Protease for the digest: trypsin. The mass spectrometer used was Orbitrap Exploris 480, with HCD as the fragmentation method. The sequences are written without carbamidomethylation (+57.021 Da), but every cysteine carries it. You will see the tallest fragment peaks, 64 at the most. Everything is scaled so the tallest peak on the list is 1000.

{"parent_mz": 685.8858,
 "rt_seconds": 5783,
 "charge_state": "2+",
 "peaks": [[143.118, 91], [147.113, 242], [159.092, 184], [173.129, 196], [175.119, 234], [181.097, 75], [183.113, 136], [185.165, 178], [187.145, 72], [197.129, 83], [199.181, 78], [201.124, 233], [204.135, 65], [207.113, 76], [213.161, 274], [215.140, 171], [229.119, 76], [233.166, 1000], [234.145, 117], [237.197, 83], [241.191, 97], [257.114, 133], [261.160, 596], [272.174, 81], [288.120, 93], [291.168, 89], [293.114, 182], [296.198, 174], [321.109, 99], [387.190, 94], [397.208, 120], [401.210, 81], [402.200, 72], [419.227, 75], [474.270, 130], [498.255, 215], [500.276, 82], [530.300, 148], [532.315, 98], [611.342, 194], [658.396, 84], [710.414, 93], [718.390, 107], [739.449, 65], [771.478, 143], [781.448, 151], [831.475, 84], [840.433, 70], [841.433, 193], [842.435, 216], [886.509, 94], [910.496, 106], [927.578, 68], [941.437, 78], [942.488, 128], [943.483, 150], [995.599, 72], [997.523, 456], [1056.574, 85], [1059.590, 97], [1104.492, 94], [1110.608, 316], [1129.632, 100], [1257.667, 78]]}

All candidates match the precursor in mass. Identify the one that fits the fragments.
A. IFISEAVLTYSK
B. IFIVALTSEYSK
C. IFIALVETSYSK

Candidate A.

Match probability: 0.99
Annotated peaks: 233.166 a2 | 261.160 b2 | 997.523 y9 | 1110.608 y10 | 147.113 y1 | 498.255 y4 | 611.342 y5 | 781.448 y7 | 397.208 y3 | 234.145 y2 | 910.496 y8 | 387.190 internal-SEAV | 288.120 internal-SEA | 710.414 y6 | 1257.667 y11